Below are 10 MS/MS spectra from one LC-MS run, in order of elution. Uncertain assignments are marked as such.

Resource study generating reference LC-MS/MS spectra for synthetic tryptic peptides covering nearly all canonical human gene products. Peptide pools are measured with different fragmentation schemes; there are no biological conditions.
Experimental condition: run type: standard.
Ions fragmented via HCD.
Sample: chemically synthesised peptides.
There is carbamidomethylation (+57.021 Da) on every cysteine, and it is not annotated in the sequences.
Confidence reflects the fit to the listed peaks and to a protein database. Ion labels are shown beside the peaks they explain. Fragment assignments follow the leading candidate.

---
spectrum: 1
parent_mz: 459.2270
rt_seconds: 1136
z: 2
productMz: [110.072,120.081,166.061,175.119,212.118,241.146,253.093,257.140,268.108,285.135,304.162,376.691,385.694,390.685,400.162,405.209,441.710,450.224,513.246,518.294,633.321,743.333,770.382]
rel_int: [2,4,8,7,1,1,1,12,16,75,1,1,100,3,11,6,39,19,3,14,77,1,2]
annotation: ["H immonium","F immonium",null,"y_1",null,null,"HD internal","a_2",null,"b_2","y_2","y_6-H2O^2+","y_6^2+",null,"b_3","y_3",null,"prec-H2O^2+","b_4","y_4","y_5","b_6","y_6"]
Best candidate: FHDLTER
Certainty: very strong, 99%
Formula: C40H60N12O13; Cleavages seen: 6 of 6

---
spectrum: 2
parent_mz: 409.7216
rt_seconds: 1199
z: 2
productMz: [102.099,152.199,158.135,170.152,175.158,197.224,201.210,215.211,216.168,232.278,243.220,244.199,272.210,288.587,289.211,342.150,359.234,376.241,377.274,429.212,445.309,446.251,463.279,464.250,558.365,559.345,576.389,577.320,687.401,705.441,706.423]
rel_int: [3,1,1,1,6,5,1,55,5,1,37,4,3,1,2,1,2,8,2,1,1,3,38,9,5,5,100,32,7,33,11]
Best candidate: LELSSNR
Certainty: weak, 60%

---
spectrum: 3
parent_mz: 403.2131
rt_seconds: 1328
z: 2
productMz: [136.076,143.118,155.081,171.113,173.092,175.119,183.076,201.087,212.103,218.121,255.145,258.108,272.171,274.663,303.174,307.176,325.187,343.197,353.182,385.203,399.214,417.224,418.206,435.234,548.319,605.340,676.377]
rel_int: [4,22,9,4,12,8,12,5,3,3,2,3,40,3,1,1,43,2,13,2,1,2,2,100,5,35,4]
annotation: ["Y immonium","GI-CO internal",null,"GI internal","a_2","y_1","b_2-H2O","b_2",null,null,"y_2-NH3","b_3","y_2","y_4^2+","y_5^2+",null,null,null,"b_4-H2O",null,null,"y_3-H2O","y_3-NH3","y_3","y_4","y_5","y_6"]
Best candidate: EAGIYPR
Certainty: very strong, 99%
Formula: C36H56N10O11; Cleavages seen: 6 of 6

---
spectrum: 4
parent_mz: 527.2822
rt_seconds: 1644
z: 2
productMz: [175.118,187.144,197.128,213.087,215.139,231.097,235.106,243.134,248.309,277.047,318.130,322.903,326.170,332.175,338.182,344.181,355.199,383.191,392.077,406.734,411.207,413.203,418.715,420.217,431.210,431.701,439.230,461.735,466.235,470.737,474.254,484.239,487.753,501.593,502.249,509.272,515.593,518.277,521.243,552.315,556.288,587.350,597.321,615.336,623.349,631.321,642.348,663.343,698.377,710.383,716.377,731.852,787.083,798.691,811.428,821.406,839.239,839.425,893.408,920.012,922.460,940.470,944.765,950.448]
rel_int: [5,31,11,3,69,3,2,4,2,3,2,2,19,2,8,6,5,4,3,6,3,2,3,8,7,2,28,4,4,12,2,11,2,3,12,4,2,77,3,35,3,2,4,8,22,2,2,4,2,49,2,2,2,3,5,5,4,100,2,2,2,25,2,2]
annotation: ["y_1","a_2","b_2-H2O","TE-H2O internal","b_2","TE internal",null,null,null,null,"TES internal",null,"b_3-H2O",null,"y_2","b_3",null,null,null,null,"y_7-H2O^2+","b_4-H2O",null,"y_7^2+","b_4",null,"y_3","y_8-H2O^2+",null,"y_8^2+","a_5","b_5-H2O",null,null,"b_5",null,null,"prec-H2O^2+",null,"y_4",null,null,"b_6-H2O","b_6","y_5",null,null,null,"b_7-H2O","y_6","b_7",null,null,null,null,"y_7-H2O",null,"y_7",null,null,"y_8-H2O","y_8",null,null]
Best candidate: LTESAITYR
Certainty: very strong, 99%
Formula: C46H76N12O16; Cleavages seen: 8 of 8

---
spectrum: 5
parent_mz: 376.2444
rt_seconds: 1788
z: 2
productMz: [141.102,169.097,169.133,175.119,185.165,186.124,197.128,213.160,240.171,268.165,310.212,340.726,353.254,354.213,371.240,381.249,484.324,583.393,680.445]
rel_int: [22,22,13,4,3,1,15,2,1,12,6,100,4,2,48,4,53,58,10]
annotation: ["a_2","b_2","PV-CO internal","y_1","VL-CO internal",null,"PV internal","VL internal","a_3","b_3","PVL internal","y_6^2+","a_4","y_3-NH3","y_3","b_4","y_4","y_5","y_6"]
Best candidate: APVLPVR
Certainty: very strong, 99%
Formula: C35H62N10O8; Cleavages seen: 5 of 6

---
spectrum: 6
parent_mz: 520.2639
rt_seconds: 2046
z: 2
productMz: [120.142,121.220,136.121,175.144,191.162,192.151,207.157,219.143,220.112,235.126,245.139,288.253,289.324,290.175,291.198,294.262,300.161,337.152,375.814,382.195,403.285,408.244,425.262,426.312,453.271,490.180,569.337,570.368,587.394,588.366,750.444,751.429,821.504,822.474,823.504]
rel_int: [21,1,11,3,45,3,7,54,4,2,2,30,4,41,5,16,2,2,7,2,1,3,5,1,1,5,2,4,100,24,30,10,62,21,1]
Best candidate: AFAYPSDLR
Certainty: weak, 60%

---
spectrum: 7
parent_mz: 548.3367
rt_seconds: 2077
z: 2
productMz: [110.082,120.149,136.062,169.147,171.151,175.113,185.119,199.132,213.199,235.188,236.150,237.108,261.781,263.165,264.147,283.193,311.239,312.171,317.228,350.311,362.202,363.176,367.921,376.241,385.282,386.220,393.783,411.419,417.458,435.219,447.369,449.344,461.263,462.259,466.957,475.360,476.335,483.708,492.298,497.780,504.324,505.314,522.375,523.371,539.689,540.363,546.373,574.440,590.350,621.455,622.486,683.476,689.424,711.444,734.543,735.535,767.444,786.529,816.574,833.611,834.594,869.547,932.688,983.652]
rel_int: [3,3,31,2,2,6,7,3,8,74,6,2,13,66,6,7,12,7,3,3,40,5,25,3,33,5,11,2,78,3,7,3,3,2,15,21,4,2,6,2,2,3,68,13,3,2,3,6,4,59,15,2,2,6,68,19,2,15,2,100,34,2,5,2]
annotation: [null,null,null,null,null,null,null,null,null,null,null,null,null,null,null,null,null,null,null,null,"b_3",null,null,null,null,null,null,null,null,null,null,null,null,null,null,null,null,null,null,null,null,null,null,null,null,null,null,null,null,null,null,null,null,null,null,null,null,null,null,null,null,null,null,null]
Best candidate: YVVLVHPLR
Certainty: weak, 60%

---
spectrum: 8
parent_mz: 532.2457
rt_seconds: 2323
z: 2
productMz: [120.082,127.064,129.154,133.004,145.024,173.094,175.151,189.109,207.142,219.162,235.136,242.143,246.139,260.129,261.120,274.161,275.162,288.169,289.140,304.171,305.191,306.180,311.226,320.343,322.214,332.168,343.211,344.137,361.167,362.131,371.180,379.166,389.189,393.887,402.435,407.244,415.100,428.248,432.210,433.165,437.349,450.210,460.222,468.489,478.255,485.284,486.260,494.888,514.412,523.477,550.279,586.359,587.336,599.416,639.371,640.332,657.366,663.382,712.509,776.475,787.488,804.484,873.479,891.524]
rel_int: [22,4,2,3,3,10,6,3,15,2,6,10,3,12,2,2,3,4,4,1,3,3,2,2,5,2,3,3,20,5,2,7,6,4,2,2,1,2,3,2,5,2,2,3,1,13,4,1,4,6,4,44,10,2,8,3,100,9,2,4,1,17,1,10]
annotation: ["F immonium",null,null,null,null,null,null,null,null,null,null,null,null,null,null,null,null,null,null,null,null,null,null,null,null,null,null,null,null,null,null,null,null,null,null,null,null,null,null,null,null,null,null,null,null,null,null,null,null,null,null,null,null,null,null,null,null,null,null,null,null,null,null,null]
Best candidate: GDSFATYFR
Certainty: weak, 60%

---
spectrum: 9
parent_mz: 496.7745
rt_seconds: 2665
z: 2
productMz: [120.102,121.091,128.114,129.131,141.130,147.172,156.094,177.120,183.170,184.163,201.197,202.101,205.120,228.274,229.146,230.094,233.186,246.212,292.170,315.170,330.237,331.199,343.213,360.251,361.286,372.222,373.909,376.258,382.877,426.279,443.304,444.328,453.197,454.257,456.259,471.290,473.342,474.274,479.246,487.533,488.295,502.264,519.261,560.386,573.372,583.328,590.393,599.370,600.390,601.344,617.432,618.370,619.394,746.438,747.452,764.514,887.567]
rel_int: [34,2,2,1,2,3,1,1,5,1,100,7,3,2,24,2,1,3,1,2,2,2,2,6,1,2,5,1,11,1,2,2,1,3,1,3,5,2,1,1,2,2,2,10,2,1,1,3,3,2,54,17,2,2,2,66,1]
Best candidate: DLFGSLNVK
Certainty: weak, 60%

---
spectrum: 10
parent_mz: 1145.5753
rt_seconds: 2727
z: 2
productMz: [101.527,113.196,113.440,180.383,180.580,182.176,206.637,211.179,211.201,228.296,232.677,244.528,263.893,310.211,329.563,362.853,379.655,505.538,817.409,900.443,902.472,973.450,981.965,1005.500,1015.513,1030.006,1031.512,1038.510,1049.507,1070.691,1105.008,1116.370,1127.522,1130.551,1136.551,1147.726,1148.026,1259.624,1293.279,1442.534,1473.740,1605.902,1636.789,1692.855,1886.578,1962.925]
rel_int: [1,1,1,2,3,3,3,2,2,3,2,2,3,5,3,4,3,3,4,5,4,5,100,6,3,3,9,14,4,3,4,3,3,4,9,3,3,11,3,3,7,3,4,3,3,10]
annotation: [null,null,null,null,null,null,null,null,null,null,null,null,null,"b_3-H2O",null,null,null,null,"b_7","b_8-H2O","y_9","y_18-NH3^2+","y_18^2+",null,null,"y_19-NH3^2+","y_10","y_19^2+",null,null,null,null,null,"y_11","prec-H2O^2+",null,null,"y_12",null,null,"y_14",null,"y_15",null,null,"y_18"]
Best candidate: ITIPDNYTIEVEAENGDGVIK
Certainty: strong, 90%
Formula: C100H160N24O37; Cleavages seen: 8 of 20